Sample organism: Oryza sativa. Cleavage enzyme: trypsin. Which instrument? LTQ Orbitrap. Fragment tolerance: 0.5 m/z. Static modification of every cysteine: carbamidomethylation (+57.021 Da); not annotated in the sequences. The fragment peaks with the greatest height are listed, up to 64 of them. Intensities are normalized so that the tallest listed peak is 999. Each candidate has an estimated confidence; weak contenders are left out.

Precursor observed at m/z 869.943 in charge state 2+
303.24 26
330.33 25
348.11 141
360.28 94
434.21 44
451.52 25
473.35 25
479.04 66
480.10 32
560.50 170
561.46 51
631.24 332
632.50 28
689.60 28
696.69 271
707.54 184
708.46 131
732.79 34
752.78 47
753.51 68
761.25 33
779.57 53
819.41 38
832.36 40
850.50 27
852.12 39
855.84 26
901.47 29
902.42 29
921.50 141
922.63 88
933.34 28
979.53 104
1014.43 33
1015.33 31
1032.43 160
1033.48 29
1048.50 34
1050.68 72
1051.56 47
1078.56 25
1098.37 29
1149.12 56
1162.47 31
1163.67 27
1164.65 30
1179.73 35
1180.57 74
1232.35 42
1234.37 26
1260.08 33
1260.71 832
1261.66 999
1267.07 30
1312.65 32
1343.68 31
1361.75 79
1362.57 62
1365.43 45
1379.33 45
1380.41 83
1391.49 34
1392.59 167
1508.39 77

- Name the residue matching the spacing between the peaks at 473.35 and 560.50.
  The two peaks differ by 87.15; this matches serine (S), residue mass 87.03.

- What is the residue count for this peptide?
  Residue count: 15.

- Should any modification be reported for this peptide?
  No, there is none to report.

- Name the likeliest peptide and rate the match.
  SFLMPIEDVFSIQGR
Certainty: firm, 99%
Next best: none close

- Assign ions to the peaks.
  y11 (1260.71); y11^2+ (631.24); y12^2+ (696.69); y6 (707.54); y5 (560.50); b9 (1032.43); b3 (348.11); y8 (921.50); y3 (360.28); y8 M+1 (922.63); b12-H2O (1361.75); y9 (1050.68); b12-H2O M+1 (1362.57); y5 M+1 (561.46); y9 M+1 (1051.56); b10 (1179.73); b9-H2O (1014.43); b8 (933.34); b3-H2O (330.33); y4 (473.35)

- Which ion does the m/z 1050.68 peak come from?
  m/z: 1050.68 | Ion: y9 | Description: the last 9 residues (EDVFSIQGR), charge 1+